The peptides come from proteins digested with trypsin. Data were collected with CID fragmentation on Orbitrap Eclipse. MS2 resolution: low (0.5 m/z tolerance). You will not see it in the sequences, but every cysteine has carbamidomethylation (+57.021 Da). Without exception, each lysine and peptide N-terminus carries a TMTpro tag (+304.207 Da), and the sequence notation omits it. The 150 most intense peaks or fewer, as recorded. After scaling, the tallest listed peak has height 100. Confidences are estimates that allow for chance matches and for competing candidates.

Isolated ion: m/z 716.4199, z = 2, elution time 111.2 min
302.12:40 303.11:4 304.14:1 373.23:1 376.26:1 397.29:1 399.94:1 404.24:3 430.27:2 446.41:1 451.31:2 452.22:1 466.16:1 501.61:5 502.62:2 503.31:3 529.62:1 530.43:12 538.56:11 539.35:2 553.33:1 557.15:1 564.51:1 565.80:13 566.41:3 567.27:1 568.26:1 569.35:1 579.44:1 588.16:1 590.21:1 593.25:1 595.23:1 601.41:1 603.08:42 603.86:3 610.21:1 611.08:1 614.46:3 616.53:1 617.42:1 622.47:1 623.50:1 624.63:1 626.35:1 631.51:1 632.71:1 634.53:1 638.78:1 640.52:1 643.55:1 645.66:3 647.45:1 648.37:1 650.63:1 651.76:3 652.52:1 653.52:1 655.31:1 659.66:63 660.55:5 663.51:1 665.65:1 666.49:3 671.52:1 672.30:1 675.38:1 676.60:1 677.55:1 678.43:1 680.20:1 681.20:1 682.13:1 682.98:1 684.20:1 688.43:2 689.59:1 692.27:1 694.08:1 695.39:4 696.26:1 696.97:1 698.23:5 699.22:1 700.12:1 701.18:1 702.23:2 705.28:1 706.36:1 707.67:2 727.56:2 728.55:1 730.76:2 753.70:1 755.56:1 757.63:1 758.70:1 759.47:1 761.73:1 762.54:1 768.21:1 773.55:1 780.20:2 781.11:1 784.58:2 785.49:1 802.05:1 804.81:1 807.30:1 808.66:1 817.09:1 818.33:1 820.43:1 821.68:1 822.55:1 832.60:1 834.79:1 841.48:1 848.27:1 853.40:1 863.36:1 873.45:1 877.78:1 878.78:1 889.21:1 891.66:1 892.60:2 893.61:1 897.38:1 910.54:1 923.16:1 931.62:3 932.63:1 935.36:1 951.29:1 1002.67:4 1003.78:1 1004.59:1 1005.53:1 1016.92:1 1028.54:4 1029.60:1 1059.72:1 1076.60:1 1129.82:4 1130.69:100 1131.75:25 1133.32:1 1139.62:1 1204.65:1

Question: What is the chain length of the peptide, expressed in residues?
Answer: 11 amino acid residues.

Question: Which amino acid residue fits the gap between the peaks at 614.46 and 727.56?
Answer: The residue mass of leucine or isoleucine (L/I) is 113.08, which matches the gap of 113.10.

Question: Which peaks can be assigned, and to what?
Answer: y2+ (302.12), b1+ (404.24), b3+ (614.46), b4+ (727.56), b4+ M+1 (728.55), b7+ (1002.67), b7+ M+1 (1003.78), y10+ (1028.54), y10+ M+1 (1029.60), b9+ (1130.69), b9+ M+1 (1131.75)

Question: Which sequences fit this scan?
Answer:
* VPLIGFAGAPW (99%)

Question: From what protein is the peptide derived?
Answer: Uroporphyrinogen decarboxylase (UROD, P06132), residues 149 to 159.

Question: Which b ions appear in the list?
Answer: b1, b3, b4, b7 and b9.

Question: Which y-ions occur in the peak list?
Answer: y2 and y10.